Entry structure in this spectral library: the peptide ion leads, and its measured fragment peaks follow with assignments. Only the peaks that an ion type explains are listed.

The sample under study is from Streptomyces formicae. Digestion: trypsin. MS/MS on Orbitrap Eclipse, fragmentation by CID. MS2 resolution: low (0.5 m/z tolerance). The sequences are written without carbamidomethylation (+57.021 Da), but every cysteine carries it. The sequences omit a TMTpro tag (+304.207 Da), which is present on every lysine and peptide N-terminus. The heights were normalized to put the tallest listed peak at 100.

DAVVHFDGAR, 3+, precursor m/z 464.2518
303.2 ... 24 "y3"; 351.6 ... 100 "y6 2+"; 401.2 ... 30 "y7 2+"; 413.9 ... 92 "b5 2+"; 418.2 ... 33 "y4"
419.2 ... 9 "y4 isotope"; 420.2 ... 29 "b1"; 458.4 ... 15 "parent-H2O 3+"; 486.2 ... 37 "y9 2+"; 491.3 ... 19 "b2"
544.8 ... 33 "b7 2+"; 565.3 ... 99 "y5"; 566.3 ... 25 "y5 isotope"; 590.4 ... 73 "b3"; 591.3 ... 10 "b3 isotope"
608.8 ... 9 "b9 2+"; 689.4 ... 99 "b4"; 690.4 ... 21 "b4 isotope"; 702.3 ... 47 "y6"; 703.3 ... 13 "y6 isotope"
801.4 ... 6 "y7"
Probability correct: 0.99